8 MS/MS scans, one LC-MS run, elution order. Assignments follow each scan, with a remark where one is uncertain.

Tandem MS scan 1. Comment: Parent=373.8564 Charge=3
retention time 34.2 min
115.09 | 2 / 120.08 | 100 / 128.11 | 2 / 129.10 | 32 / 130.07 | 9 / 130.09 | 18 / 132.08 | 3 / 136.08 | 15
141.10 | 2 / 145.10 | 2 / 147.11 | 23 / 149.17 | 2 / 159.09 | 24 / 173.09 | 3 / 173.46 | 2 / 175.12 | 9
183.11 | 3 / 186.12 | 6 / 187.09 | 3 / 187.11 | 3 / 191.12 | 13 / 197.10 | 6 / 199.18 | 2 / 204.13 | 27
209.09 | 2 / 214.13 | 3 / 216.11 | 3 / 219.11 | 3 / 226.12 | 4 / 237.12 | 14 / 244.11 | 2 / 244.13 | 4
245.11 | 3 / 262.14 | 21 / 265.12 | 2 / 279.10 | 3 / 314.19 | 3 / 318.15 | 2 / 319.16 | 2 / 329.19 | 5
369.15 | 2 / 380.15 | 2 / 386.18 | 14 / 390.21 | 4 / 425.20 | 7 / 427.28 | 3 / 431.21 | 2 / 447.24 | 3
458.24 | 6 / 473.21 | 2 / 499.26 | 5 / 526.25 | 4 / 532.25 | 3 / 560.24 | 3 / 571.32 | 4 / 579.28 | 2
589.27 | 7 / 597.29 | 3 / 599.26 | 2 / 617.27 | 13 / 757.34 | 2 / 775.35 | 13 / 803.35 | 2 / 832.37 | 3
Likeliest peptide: IGRGN[Deamidated]SSGWGK
P(correct): 0.95
Calculated monoisotopic mass: 1118.5469 Da
Precursor mass error: +0.4 ppm
Protein: Large ribosomal subunit protein uL15 (rplO, Q8RIH5)
Annotation: 129.10: y1-H2O, 204.13: y2, 159.09: imm(W), 147.11: y1, 130.09: y1-NH3, 386.18: int(GRGN[Deamidated]), 186.12: y2-H2O, 499.26: b5, 390.21: y3, 187.11: y2-NH3, 447.24: y4, 265.12: y8+++

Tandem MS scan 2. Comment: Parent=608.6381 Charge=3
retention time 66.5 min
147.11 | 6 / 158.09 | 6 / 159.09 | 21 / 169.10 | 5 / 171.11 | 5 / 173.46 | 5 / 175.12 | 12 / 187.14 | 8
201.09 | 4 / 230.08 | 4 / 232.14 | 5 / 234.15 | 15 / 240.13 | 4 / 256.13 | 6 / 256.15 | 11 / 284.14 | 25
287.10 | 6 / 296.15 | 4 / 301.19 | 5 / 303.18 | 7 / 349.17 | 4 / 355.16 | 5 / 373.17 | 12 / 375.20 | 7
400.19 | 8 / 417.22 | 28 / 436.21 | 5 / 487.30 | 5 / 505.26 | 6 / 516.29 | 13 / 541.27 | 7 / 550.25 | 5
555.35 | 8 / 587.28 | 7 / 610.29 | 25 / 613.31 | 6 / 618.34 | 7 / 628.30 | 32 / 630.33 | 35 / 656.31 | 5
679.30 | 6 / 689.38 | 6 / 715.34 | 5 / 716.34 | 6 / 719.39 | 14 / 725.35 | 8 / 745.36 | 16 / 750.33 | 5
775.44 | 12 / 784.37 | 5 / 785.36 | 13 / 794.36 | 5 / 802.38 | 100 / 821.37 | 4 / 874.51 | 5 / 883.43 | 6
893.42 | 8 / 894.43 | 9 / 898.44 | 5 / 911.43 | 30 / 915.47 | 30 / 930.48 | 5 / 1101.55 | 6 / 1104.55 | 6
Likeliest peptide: KAELLYGVEAAENSN[Deamidated]SK
P(correct): 0.90
Calculated monoisotopic mass: 1822.8949 Da
Precursor mass error: -1.3 ppm
Protein: Fusobacterium outer membrane protein family (HMPREF0397_1154, D5RD69)
Annotation: 234.15: y2, 775.44: b7, 555.35: b5, 147.11: y1, 874.51: b8, 436.21: y4, 550.25: y5, 301.19: a3, 750.33: y7, 821.37: y8, 349.17: y3

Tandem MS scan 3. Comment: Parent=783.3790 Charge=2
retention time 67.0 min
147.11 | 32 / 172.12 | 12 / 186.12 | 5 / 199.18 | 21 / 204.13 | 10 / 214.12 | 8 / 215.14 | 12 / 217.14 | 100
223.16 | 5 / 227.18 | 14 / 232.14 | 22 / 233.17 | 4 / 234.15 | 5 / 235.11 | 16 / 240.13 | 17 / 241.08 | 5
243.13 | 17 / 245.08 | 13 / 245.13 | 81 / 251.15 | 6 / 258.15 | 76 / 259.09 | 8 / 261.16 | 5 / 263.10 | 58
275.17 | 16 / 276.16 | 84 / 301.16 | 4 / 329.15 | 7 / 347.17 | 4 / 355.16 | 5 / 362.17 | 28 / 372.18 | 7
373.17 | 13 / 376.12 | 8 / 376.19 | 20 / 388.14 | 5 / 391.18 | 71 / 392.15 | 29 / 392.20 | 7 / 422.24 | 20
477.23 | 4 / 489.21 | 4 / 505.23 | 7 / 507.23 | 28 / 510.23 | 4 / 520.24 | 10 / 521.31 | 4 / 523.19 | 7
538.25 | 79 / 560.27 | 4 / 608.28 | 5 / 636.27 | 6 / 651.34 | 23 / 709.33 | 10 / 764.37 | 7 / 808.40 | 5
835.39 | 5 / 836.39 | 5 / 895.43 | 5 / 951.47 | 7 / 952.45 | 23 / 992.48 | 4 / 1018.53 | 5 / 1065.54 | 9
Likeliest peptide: IEEELGSVAQYN[Deamidated]GR
P(correct): 0.90
Calculated monoisotopic mass: 1564.7369 Da
Precursor mass error: +4.2 ppm
Protein: Enolase (eno, Q8RI55)
Annotation: 952.45: y9, 232.14: y2, 243.13: b2, 215.14: a2, 709.33: y6, 1065.54: y10, 372.18: b3, 895.43: y8, 808.40: y7, 510.23: y4, 347.17: y3

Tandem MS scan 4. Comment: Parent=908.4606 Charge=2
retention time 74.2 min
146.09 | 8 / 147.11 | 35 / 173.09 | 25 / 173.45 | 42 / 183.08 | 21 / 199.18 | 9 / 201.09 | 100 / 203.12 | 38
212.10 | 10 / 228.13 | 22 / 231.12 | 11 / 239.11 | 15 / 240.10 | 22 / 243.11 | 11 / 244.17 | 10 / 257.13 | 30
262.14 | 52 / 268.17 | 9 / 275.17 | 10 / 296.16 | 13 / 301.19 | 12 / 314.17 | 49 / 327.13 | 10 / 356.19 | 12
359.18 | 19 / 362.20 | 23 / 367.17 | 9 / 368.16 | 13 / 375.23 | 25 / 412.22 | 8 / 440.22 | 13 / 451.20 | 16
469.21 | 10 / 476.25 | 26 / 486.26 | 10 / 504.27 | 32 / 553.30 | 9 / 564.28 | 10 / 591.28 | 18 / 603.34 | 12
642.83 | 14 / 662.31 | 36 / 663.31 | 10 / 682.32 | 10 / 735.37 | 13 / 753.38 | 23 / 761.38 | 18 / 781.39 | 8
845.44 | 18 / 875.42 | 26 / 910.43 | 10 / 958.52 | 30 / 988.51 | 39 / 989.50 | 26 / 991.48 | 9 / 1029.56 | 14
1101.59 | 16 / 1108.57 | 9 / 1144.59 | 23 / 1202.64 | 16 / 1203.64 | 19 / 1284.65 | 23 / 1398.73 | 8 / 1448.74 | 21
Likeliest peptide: unassigned

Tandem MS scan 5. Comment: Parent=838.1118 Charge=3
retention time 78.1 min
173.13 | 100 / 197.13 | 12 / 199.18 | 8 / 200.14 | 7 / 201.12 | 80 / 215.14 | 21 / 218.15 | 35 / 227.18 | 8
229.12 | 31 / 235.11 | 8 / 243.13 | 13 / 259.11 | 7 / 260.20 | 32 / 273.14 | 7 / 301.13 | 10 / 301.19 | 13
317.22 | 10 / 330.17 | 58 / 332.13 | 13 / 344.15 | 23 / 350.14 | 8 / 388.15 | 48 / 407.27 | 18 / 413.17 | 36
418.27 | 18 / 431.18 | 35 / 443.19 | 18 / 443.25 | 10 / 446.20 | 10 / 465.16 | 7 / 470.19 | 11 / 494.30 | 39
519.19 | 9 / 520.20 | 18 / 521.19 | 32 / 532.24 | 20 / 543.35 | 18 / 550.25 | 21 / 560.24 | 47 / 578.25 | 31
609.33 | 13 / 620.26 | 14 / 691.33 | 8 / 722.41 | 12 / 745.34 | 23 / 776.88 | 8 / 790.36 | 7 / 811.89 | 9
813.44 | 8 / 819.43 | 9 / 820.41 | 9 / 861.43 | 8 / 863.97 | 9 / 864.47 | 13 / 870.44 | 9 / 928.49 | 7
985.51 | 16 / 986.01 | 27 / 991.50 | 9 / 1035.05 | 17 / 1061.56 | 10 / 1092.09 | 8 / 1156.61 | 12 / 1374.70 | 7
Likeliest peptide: TVEIVNETGLHTRPGNEFVSLAK with an M+1 precursor
P(correct): 0.98
Calculated monoisotopic mass: 2510.3129 Da
Protein: Phosphocarrier protein HPr (HMPREF0397_2054, D5RFR9)
Annotation: 173.13: a2, 201.12: b2, 330.17: b3, 218.15: y2, 986.01: y18++ M+1, 418.27: y4, 1035.05: y19++, 985.51: y18++, 864.47: y16++ M+1, 443.25: b4, 1061.56: y10, 863.97: y16++, 813.44: y15++, 928.49: y17++, 200.14: y2-H2O

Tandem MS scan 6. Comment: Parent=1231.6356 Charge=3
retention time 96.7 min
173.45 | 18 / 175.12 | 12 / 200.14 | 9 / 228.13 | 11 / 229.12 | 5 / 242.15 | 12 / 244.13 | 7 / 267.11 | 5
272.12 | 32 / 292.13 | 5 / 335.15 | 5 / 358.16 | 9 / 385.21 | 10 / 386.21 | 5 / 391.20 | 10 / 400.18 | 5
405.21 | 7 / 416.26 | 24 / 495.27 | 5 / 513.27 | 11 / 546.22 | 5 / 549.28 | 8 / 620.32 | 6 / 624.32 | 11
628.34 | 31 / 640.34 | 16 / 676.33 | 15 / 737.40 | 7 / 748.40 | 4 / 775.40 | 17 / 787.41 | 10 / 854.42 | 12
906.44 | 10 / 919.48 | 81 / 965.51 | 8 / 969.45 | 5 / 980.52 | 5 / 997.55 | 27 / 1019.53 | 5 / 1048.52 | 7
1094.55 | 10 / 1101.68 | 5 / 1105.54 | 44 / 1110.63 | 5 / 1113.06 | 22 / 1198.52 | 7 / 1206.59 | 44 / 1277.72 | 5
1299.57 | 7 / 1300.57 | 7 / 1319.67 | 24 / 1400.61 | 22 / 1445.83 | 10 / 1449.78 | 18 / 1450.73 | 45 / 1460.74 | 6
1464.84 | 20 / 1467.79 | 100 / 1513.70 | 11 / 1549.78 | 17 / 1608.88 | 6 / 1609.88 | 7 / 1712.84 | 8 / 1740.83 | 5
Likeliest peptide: LWKENPDLDLNKDGVIQYVMLTGEPGHPDAVAR with an M+2 precursor
P(correct): 0.80
Annotation: 919.48: y9, 1105.54: y11, 1206.59: y12, 272.12: int(DGV), 628.34: y6, 1319.67: y13, 416.26: y4, 1113.06: y21++, 1549.78: y15, 775.40: y15++, 242.15: int(IQ), 175.12: y1, 228.13: int(LN), 385.21: int(DGVI), 391.20: int(QYV), 200.14: int(LN-CO), 1712.84: y16, 244.13: int(KD), 405.21: int(IQY), 1048.52: y10, 292.13: int(QY), 229.12: int(DL)

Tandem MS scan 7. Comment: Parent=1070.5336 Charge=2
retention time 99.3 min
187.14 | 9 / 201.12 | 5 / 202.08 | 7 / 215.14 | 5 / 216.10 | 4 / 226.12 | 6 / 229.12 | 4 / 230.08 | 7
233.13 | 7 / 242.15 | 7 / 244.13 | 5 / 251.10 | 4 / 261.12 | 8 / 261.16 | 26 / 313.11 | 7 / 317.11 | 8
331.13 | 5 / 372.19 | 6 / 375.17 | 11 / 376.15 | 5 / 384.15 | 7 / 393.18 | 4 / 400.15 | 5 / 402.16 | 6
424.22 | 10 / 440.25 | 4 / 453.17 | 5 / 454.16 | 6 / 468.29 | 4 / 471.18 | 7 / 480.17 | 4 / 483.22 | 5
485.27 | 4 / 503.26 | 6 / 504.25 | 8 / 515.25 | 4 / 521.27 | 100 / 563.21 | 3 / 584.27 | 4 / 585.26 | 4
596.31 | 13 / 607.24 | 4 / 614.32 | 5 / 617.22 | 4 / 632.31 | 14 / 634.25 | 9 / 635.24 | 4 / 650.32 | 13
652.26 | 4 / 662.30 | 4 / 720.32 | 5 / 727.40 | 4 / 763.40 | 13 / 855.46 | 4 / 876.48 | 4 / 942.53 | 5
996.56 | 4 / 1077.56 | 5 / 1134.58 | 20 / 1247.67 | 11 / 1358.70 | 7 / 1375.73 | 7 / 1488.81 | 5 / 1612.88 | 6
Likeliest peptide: YSNN[Deamidated]TAIQIGSNILEPYNK
P(correct): 0.55
Lower-ranked matches: YSN[Deamidated]NTAIQIGSNILEPYNK [0.40]
The doubt is over which residue is modified.
Protein: Autotransporter beta-domain protein (HMPREF0397_0697, D5RBW2)
Annotation, assuming the first: 521.27: y4, 261.16: y2, 1134.58: y10, 632.31: y5-H2O, 763.40: y6, 650.32: y5, 375.17: int(PYN), 1247.67: y11, 424.22: y3, 634.25: b6-H2O, 261.12: int(PY), 504.25: y4-NH3, 317.11: int(SNN[Deamidated]), 202.08: int(SN), 233.13: int(PY-CO), 1358.70: y12-NH3, 242.15: int(IQ), 1375.73: y12, 230.08: int(NN[Deamidated]), 313.11: int(NN[Deamidated]T-H2O), 372.19: int(IGSN), 503.26: y4-H2O, 402.16: int(NN[Deamidated]TA), 244.13: y2-NH3, 1488.81: y13, 331.13: int(NN[Deamidated]T), 1077.56: y9, 652.26: b6, 635.24: b6-NH3, 251.10: b2, 876.48: y7, 480.17: b4, 563.21: b5-H2O

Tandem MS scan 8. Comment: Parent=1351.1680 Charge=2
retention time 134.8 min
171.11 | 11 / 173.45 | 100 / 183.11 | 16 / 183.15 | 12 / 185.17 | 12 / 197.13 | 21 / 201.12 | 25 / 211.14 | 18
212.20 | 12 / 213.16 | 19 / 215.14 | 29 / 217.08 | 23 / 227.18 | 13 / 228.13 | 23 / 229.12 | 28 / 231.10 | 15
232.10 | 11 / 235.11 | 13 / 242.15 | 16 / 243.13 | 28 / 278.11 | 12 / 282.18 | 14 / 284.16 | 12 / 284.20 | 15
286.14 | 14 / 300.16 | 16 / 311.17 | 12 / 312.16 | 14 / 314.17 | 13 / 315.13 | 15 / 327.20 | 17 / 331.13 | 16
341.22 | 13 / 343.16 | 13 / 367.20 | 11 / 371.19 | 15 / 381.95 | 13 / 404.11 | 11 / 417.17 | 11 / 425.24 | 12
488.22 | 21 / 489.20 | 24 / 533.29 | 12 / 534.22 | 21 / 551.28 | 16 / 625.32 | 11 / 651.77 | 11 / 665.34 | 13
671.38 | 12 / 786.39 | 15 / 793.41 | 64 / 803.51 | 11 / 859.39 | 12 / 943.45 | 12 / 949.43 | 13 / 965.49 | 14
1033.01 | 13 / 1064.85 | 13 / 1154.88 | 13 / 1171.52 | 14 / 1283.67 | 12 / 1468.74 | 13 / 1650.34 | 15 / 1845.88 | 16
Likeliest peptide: DTNIFATDAVIAYVN[Deamidated]GEIPYSADLK
P(correct): 0.30
Lower-ranked matches: DTNIFATDAVIAYVNGEIPYSADLK with an M+1 precursor [0.25]
Deamidation and a 13C precursor both add about 1 Da.
Annotation, assuming the first: 793.41: y7, 217.08: b2, 331.13: b3, 949.43: b9, 533.29: y5

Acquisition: Taxonomy: Fusobacterium nucleatum subsp. nucleatum ATCC 23726. The sample: strain: ATCC 23726; material: cells; genome: NZ_CP028109.1. Proteins were digested with trypsin. These are HCD spectra acquired on Orbitrap Fusion.